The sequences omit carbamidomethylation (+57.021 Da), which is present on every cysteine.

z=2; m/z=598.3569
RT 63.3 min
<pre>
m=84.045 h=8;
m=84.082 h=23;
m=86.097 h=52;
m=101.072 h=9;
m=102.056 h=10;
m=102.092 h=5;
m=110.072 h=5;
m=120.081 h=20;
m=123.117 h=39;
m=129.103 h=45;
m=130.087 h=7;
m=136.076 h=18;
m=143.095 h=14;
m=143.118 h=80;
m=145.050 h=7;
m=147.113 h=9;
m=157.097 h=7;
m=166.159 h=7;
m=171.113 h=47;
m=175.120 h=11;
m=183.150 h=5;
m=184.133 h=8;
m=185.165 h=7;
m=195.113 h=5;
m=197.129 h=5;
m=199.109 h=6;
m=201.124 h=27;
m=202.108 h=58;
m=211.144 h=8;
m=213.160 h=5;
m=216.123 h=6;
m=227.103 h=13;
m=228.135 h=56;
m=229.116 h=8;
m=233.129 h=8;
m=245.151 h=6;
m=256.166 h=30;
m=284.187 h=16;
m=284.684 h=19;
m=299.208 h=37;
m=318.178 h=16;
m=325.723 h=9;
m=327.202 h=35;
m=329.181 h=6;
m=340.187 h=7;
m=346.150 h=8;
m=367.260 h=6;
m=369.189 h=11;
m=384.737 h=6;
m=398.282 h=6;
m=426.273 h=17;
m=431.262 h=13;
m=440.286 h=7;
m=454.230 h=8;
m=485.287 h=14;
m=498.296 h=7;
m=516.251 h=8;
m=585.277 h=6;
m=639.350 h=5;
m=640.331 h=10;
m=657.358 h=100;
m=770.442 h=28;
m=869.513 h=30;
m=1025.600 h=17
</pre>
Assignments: y1 +K = 147.11; y3 +NG = 318.18; y4 +L = 431.26; y6 +PE = 657.36; y6++ = 329.18; y7 +I = 770.44; y8 +V = 869.51; y10 +GV = 1025.60; b2 +AV = 171.11; b3 +G = 228.14; b4 +V = 327.20; b5 +V = 426.27; y1-H2O = 129.10; y1-NH3 = 130.09; y6-H2O = 639.35; y6-NH3 = 640.33; a2 = 143.12; a4 = 299.21; internal VG = 157.10; internal IP-CO = 183.15; internal VI-CO = 185.17; internal PE-CO = 199.11; internal IP = 211.14; internal VI = 213.16; internal PE = 227.10; internal VGV = 256.17; internal IPE = 340.19; internal PELN = 454.23; E-H2O immonium = 84.05; K-NH3 immonium = 84.08; L/I immonium = 86.10; E immonium = 102.06
Likeliest peptide: AVGVVIPELNGK
Estimated confidence: 99%
Elemental formula: C54H94N14O16
Monoisotopic mass: 1194.6972 Da
Mass error: +1.7 ppm
Bonds covered: 8 of 11
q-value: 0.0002
Protein match: Glyceraldehyde-3-phosphate dehydrogenase (Esi_0378_0002, D7FZL5)
Location: 215-226
Taxon: Ectocarpus siliculosus
Observed mass: 1194.699 Da

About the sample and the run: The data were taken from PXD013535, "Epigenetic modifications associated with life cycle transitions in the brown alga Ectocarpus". This one is from Ectocarpus siliculosus. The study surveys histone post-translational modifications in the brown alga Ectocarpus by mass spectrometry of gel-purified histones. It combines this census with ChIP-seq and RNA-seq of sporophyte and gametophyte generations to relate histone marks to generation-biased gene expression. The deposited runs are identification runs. Experimental condition: strain: Ec32; material: histones from isolated nuclei; extract: acid-extracted histones, SDS-PAGE gel band, protease digest. Proteins were cut into peptides with trypsin. Note that the data were acquired on Q Exactive HF-X with HCD fragmentation.